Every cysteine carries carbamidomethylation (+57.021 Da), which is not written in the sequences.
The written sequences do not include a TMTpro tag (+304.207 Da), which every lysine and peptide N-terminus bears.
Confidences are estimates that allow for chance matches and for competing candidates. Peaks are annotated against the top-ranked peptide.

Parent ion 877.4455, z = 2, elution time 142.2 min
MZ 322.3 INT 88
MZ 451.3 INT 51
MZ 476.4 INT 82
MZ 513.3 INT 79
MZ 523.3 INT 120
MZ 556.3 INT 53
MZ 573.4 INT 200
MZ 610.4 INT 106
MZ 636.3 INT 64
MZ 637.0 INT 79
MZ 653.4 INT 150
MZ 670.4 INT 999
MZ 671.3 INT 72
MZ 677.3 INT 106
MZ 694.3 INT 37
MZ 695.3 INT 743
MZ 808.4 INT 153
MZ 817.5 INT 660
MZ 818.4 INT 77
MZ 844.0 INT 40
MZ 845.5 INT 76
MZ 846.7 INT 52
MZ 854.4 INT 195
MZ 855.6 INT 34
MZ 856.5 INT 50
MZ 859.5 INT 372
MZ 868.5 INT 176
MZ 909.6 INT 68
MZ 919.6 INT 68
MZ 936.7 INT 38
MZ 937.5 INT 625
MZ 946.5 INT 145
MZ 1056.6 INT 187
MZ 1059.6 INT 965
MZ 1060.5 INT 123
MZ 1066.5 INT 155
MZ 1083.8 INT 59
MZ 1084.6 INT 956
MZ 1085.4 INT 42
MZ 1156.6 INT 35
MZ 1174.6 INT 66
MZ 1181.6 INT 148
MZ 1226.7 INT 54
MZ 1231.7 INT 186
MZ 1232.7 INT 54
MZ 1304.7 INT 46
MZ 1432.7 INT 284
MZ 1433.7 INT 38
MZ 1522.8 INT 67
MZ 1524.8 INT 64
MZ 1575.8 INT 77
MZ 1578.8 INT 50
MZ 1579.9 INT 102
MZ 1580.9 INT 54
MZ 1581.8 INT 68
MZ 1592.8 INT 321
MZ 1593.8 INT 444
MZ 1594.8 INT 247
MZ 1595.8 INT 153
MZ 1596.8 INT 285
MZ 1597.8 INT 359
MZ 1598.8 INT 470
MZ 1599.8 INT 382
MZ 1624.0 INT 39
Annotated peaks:
476.4	y4
573.4	y5 +P
670.4	y6 +P
817.5	y7 +F
946.5	y8 +E
1059.6	y9 +I
1174.6	y10 +D
1231.7	y11 +G
523.3	b1 +W(diox)
695.3	b3 +GD
808.4	b4 +I
937.5	b5 +E
1084.6	b6 +F
1181.6	b7 +P
1522.8	b10 +PPF
1579.9	b11 +G
556.3	y5-17
653.4	y6-17
1156.6	y10-18
677.3	b3-18
919.6	b5-18
1066.5	b6-18
909.6	a5
1056.6	a6
868.5	parent-18^2+
671.3	y6 13C
818.4	y7 13C
1060.5	y9 13C
1085.4	b6 13C
1232.7	y11 13C
1580.9	b11 13C
Best match: W(diox)GDIEFPPPFGR
ID confidence: fairly high, 90%
Error: -1.8 ppm | Matched intensity: 61% | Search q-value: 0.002 | Protein: ATP-citrate synthase (ACLY, P53396) | Protein's organism: Homo sapiens | Residues whose order the peaks leave open: P9-F10

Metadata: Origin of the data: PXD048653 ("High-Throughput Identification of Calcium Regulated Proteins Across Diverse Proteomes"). This one is from Homo sapiens. Conditions of this sample: strain: HEK293T; material: cell lysate, soluble fraction after heating; treatment: thermal gradient 42-62 °C (PISA); fraction: 2. The enzyme used for digestion was trypsin. The mass spectrometer used was Orbitrap Eclipse, with CID as the fragmentation method. Fragment tolerance: 0.5 m/z.